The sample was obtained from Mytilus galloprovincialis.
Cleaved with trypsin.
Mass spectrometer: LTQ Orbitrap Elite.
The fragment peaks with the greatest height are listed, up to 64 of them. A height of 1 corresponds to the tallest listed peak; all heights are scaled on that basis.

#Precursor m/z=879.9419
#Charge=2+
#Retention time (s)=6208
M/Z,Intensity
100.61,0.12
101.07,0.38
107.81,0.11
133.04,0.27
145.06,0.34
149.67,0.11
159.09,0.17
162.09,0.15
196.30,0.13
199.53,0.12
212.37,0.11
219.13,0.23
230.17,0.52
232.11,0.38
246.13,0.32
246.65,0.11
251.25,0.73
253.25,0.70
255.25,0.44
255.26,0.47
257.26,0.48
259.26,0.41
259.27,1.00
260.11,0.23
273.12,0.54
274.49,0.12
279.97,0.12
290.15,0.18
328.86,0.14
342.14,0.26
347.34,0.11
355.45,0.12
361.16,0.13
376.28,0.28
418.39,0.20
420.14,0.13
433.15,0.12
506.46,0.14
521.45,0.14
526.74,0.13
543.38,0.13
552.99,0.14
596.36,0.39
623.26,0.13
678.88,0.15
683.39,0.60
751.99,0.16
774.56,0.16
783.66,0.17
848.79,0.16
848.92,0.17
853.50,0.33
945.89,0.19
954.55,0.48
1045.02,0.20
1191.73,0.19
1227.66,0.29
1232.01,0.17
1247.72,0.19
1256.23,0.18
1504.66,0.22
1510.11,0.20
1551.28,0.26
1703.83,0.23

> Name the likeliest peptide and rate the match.
1) SGQC[Carbamidomethyl]VC[Carbamidomethyl]LTGISGYK[TMT6plex] 99%

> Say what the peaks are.
376.28 [y1], 596.36 [y3], 683.39 [y4], 853.50 [y6], 954.55 [y7], 1227.66 [y9], 145.06 [b2], 273.12 [b3], 433.15 [b4], 420.14 [internal C[Carbamidomethyl]VC[Carbamidomethyl]], 101.07 [imm. Q], 133.04 [imm. C(cam)], 230.17 [whole tag]

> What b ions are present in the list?
b2, b3 and b4.

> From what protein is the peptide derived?
Laminin, beta 1 (MGAL_10B068290, A0A8B6D042), residues 1131 to 1144.

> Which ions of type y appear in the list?
y1, y3, y4, y6, y7 and y9.